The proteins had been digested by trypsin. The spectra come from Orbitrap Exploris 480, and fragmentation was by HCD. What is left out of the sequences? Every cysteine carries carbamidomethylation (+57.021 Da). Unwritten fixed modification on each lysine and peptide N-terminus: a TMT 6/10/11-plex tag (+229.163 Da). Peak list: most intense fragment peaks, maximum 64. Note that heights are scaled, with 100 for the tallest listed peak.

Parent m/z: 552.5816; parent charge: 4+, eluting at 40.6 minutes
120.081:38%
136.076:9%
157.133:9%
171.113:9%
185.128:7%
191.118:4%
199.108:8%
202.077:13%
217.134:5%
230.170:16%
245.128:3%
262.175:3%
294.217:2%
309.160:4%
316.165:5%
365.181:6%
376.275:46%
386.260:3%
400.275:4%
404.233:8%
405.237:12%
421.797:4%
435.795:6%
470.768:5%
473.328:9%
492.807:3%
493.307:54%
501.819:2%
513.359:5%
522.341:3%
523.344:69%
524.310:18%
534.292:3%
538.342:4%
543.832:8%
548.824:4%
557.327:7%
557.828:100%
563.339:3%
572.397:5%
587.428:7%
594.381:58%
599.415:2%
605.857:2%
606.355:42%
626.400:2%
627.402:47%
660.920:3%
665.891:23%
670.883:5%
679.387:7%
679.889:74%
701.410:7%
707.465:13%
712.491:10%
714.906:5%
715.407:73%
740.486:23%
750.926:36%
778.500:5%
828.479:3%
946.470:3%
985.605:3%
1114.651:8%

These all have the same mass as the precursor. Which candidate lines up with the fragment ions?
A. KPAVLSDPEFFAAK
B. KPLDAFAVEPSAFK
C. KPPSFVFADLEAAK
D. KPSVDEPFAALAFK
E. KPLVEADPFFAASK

KPSVDEPFAALAFK, choice D.

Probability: 0.99
Fragment assignments: 120.081 is imm. F | 157.133 is int(AL-CO) | 185.128 is int(AL) | 217.134 is int(PF-CO) | 230.170 is intact tag | 245.128 is int(PF) | 262.175 is y2^2+ | 294.217 is b1^2+ | 316.165 is int(PFA) | 376.275 is y1 | 386.260 is b3^2+ | 435.795 is b4^2+ | 493.307 is b5^2+ | 523.344 is y2 | 548.824 is b6-H2O^2+ | 557.828 is b6^2+ | 587.428 is b1 | 594.381 is y3 | 606.355 is b7^2+ | 670.883 is b8-H2O^2+ | 679.889 is b8^2+ | 707.465 is y4 | 715.407 is b9^2+ | 750.926 is b10^2+ | 778.500 is y5 | 985.605 is b5 | 1114.651 is b6